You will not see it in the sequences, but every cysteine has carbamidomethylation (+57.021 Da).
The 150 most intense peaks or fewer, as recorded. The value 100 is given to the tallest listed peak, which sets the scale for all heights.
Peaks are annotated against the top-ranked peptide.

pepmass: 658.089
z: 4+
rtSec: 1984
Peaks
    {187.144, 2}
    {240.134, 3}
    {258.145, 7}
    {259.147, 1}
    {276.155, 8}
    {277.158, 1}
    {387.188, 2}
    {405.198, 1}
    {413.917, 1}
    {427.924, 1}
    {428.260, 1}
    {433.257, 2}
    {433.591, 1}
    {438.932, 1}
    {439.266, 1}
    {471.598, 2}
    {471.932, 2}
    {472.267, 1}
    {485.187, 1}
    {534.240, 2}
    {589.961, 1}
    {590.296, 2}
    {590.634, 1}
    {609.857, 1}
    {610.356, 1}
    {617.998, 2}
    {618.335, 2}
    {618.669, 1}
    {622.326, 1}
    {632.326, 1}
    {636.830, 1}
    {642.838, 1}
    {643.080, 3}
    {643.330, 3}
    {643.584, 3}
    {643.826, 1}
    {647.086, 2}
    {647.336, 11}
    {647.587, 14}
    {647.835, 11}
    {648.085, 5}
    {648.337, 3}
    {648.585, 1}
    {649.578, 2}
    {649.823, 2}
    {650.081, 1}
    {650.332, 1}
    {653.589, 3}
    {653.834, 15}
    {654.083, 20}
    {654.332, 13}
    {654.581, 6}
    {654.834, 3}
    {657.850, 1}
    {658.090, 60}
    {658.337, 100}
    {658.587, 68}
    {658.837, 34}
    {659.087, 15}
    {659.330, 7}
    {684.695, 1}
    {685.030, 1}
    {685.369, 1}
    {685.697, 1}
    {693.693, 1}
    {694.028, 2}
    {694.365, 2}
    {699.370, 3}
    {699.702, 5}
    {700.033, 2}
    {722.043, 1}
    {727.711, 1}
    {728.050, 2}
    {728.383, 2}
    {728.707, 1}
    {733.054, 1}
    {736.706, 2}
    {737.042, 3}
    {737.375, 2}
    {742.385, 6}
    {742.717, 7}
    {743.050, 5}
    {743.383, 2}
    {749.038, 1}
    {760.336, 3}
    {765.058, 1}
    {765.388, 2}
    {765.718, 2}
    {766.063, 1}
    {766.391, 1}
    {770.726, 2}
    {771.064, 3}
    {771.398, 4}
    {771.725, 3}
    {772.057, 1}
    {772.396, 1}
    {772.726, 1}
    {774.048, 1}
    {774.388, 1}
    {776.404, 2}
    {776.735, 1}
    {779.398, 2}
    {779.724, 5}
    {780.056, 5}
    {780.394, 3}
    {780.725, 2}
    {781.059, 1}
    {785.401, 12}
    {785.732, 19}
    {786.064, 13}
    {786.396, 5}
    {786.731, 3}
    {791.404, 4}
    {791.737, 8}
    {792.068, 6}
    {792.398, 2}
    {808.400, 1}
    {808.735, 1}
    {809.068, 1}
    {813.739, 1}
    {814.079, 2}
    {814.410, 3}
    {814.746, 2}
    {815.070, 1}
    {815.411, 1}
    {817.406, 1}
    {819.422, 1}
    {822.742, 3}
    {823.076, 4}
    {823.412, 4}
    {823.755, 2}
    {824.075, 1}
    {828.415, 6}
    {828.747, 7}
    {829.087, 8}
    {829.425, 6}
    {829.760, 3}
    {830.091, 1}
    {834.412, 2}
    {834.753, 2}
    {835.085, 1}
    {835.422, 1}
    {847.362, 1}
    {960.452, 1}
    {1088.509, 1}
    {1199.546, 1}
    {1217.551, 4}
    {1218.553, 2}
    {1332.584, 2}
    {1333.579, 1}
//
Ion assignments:
b2-H2O 240.134
b2 258.145
b2 iso1 259.147
y2 276.155
y2 iso1 277.158
y3-H2O 387.188
y3 405.198
b11^3 433.257
b11^3 iso1 433.591
b12^3 471.598
b12^3 iso1 471.932
b12^3 iso2 472.267
int PEEE 485.187
y4 534.240
precursor-H2O^4 653.589
precursor-NH3^4 653.834
precursor-NH3^4 iso1 654.083
precursor-NH3^4 iso2 654.332
precursor-NH3^4 iso3 654.581
precursor^4 658.090
precursor^4 iso1 658.337
precursor^4 iso2 658.587
precursor^4 iso3 658.837
b18^3 699.370
b18^3 iso1 699.702
b18^3 iso2 700.033
b19^3 742.385
b19^3 iso1 742.717
b19^3 iso2 743.050
b19^3 iso3 743.383
y6 760.336
b20^3 785.401
b20^3 iso1 785.732
b20^3 iso2 786.064
b20^3 iso3 786.396
y20^3 791.404
y20^3 iso1 791.737
y20^3 iso2 792.068
y20^3 iso3 792.398
b21^3 828.415
b21^3 iso1 828.747
b21^3 iso2 829.087
b21^3 iso3 829.425
y7 847.362
y8 960.452
y9 1088.509
y10-H2O 1199.546
y10 1217.551
y10 iso1 1218.553
y11 1332.584
y11 iso1 1333.579
Matches:
* (carb)-TIGTTVGRRRRDEQLSPEEEEK [secure]
Modified residues: carbamylation on the N-terminus | Formula: C106H181N37O41 | Monoisotopic mass: 2628.3216 Da | Bonds covered: 11 of 21 | Protein match: Fos-related antigen 2 (FOSL2, P15408) | Location: 105-126 | Species: Homo sapiens

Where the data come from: Sample: Homo sapiens. Conditions of this sample: strain: U2OS; treatment: untreated; time: 0 h; extract: His10-SUMO-2 conjugate purification (denaturing). The peptides come from proteins digested with trypsin. These are HCD spectra.